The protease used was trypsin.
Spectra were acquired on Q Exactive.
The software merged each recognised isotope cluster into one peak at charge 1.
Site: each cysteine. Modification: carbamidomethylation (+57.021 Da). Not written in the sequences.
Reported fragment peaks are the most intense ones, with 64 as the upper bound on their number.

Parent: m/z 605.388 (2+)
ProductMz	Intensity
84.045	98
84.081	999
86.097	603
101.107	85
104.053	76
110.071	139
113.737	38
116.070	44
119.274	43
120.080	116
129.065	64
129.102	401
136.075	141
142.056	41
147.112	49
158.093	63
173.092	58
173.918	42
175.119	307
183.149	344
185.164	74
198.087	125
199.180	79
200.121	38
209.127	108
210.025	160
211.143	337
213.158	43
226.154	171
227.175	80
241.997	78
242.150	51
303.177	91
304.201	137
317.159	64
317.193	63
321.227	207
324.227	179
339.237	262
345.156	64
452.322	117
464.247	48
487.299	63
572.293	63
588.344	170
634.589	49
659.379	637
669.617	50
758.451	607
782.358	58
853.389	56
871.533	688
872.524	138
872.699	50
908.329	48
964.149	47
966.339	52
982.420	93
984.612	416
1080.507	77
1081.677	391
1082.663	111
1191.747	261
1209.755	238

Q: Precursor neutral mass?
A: 1208.761 Da, calculated as (m/z − 1.00728) × 2.

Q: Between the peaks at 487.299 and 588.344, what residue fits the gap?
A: For a gap of 101.045, the match is threonine (T), with residue mass 101.048.

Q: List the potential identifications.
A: KPILVATAVAAR
Reliability: 0.99

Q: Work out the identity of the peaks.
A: imm. K-NH3 = 84.081, imm. L/I = 86.097, a1 = 101.107, y1-NH3 = 158.093, internal AT = 173.092, y1 = 175.119, internal PI-CO = 183.149, internal LV-CO = 185.164, internal IL-CO = 199.180, b2-NH3 = 209.127, internal PI = 211.143, internal LV = 213.158, b2 = 226.154, internal IL = 227.175, internal AVA = 242.150, y3 = 317.193, b3-H2O = 321.227, internal PIL = 324.227, b3 = 339.237, b4 = 452.322, y5 = 487.299, y6 = 588.344, y7 = 659.379, y8 = 758.451, y9 = 871.533, y10 = 984.612, y11 = 1081.677